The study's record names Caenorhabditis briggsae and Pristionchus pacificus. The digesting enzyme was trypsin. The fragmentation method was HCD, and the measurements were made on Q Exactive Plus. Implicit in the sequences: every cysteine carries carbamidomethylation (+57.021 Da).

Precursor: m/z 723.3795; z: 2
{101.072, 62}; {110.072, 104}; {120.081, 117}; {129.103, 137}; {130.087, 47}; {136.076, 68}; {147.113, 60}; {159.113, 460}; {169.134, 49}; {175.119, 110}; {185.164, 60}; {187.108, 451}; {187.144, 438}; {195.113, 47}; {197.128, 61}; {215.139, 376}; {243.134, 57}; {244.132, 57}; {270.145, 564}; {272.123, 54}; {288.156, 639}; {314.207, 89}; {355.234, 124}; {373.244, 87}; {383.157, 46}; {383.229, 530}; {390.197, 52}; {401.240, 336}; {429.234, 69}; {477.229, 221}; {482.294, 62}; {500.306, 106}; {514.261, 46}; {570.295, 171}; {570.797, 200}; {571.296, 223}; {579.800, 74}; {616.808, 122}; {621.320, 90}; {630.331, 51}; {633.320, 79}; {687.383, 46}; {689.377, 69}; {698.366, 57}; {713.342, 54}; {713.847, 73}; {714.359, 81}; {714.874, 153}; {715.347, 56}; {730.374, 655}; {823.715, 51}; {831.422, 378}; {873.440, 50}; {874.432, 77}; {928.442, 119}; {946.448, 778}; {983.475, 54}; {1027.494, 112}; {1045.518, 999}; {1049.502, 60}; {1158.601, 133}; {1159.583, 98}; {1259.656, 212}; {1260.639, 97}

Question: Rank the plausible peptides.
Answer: SVTIVDTPGVSNEK, high, 99%

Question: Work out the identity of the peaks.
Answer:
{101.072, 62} unknown; {110.072, 104} unknown; {120.081, 117} unknown; {129.103, 137} y1-H2O; {130.087, 47} y1-NH3; {136.076, 68} unknown; {147.113, 60} y1; {159.113, 460} a2; {169.134, 49} unknown; {175.119, 110} unknown; {185.164, 60} unknown; {187.108, 451} b2; {187.144, 438} int. TI-CO; {195.113, 47} unknown; {197.128, 61} int. TI-H2O; {215.139, 376} int. TI; {243.134, 57} unknown; {244.132, 57} unknown; {270.145, 564} b3-H2O; {272.123, 54} unknown; {288.156, 639} b3; {314.207, 89} int. VTI; {355.234, 124} unknown; {373.244, 87} a4; {383.157, 46} unknown; {383.229, 530} b4-H2O; {390.197, 52} y3; {401.240, 336} b4; {429.234, 69} int. TIVD; {477.229, 221} y4; {482.294, 62} b5-H2O; {500.306, 106} b5; {514.261, 46} y10-H2O^2; {570.295, 171} unknown; {570.797, 200} y11-H2O^2; {571.296, 223} y11-NH3^2; {579.800, 74} y11^2; {616.808, 122} unknown; {621.320, 90} y12-H2O^2; {630.331, 51} y12^2; {633.320, 79} y6; {687.383, 46} unknown; {689.377, 69} unknown; {698.366, 57} b7-H2O; {713.342, 54} y7-NH3; {713.847, 73} unknown; {714.359, 81} unknown; {714.874, 153} unknown; {715.347, 56} unknown; {730.374, 655} y7; {823.715, 51} unknown; {831.422, 378} y8; {873.440, 50} unknown; {874.432, 77} unknown; {928.442, 119} y9-H2O; {946.448, 778} y9; {983.475, 54} unknown; {1027.494, 112} unknown; {1045.518, 999} y10; {1049.502, 60} unknown; {1158.601, 133} y11; {1159.583, 98} unknown; {1259.656, 212} y12; {1260.639, 97} unknown

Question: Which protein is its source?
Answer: Del-9 (WBGene00095216, A0A2A6CTU1, Pristionchus pacificus), residues 1066 to 1079.

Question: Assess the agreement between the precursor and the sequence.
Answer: Calculated m/z 723.3777 implies an error of +2.4 ppm.

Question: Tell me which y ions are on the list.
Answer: y1, y3, y4, y6, y7, y8, y9, y10, y11 and y12.

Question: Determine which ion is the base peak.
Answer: The ion at m/z 1045.518 is y10, corresponding to the last 10 residues (VDTPGVSNEK), charge 1+.